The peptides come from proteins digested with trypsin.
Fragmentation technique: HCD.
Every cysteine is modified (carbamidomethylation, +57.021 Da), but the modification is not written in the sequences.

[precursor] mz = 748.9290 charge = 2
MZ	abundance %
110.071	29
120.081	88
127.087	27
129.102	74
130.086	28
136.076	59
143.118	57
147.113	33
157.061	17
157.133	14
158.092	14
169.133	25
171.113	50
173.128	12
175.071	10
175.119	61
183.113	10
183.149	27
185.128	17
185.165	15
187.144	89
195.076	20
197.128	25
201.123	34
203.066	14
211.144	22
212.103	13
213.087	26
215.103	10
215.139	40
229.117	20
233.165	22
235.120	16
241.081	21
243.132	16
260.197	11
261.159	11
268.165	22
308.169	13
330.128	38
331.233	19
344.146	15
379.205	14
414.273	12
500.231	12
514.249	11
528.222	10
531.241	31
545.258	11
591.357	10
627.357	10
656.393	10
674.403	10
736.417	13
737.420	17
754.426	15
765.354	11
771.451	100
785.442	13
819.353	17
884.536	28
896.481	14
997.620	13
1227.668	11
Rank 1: AVVDDILPPAFLAR - 0.98
Mods: none | Calculated mass: 1495.8399 Da | Precursor mass error: +2.4 ppm | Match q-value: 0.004 | Measured neutral mass: 1495.843 Da
Matched peaks:
120.081 imm(F)
143.118 a(2)
158.092 y(1)-NH3
171.113 b(2)
175.119 y(1)
330.128 internal VDD
344.146 internal DDI
500.231 b(5)
674.403 y(6)
754.426 y(7)-NH3
771.451 y(7)
884.536 y(8)
997.620 y(9)
1227.668 y(11)